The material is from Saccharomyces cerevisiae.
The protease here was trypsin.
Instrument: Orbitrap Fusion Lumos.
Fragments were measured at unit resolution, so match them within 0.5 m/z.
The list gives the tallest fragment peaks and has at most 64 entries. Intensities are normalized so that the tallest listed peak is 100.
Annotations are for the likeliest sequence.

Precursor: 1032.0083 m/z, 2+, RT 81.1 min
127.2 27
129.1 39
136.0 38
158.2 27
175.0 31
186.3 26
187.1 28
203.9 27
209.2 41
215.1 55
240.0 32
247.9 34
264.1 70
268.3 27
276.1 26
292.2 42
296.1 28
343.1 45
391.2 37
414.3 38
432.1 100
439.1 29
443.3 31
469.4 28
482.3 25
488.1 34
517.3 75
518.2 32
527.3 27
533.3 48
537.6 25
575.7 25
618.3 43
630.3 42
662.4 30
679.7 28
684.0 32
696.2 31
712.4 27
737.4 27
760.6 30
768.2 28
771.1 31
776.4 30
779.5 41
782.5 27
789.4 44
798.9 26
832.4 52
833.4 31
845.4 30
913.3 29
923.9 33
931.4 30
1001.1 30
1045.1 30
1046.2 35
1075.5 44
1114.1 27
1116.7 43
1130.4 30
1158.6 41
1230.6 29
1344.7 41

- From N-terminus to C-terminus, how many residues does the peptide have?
  Length: 18 residues.

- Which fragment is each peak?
  136.0 immonium Y, 158.2 y1-NH3, 175.0 y1, 264.1 a2, 292.2 b2, 391.2 b3, 517.3 y4, 518.2 y4 iso1, 630.3 y5, 779.5 y14(2+), 832.4 y7, 931.4 y8, 1116.7 y10, 1230.6 y11, 1344.7 y12

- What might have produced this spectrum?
  QYVDVNNNANVTTINNNR [99%]